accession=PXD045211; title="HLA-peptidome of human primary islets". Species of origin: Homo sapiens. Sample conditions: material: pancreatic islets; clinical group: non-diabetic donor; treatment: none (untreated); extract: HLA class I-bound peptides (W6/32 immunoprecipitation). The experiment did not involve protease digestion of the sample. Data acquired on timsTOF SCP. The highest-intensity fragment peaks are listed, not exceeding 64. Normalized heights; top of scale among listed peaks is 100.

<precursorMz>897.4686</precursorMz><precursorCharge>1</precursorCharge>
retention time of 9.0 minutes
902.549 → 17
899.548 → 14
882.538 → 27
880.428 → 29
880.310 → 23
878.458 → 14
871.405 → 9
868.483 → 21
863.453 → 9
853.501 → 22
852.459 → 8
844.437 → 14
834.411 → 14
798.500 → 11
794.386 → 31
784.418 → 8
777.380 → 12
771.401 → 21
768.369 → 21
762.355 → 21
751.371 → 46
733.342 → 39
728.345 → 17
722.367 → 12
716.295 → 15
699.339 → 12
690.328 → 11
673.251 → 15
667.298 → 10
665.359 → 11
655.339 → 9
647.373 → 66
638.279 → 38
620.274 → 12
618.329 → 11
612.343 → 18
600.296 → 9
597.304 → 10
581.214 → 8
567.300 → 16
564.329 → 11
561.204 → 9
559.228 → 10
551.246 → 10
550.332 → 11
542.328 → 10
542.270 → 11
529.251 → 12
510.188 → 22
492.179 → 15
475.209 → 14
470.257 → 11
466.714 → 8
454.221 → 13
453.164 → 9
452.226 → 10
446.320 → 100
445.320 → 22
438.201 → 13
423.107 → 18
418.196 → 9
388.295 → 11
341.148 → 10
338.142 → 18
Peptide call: SYSDGKLK
Certainty: confident
Elemental formula: C39H64N10O14 | Precursor error: +1.1 ppm | Bonds covered: 6 of 7 | From protein: DNA mismatch repair protein Mlh1 (MLH1, P40692) | Location: 129-136 | Organism: Homo sapiens | Order not shown by the fragments: S1-Y2
Explained peaks: {"338.142": "b3", "388.295": "y3", "445.320": "y4", "453.164": "b4", "492.179": "b5-H2O", "510.188": "b5", "542.328": "y5-H2O", "620.274": "b6-H2O", "638.279": "b6", "647.373": "y6", "733.342": "b7-H2O", "751.371": "b7", "880.428": "prec-NH3"}